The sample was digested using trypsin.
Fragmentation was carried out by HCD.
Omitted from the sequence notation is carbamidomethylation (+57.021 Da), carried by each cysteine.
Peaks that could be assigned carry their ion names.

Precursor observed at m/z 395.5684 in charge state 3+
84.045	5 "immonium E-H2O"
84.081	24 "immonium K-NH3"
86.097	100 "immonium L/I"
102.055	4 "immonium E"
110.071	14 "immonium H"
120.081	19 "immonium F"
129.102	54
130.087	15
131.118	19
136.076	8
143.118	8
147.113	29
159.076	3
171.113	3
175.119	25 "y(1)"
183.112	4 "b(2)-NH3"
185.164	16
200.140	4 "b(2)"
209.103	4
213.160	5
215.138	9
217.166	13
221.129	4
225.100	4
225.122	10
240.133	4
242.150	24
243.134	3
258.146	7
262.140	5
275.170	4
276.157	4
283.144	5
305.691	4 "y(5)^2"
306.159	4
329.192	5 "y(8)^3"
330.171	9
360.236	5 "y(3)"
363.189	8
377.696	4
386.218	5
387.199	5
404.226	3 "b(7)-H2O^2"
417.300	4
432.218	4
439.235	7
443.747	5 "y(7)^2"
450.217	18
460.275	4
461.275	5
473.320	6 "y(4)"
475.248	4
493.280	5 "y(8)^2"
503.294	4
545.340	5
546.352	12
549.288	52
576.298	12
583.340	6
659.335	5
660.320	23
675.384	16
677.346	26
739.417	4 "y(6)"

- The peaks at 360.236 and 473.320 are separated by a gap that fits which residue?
  The residue mass of leucine or isoleucine (L/I) is 113.084, which matches the gap of 113.084.

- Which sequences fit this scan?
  {"AKVFEHIGKR": 0.99}